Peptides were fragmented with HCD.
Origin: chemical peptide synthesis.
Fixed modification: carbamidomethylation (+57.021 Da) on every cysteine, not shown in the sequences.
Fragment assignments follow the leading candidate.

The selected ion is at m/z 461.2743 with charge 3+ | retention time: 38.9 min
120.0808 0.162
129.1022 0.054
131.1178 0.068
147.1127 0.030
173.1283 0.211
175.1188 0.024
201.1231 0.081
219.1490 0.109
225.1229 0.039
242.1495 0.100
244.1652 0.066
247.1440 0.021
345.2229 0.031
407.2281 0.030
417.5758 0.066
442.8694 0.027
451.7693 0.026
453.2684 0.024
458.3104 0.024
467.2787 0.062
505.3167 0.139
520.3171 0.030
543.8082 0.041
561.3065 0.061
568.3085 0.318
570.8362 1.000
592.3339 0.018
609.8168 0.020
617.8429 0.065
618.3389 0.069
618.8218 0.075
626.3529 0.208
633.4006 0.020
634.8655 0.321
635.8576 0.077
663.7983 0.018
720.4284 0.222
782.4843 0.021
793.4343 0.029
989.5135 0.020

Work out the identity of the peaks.
y10++ = 570.8362 | y11++ = 634.8655 | y11-NH3++ = 626.3529 | y9++ = 505.3167 | b2+ = 242.1495 | b2-NH3+ = 225.1229 | y3+ = 345.2229 | y4+ = 458.3104 | y1+ = 175.1188 | y7+ = 782.4843

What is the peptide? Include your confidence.
- LQMARPNILGLR, confident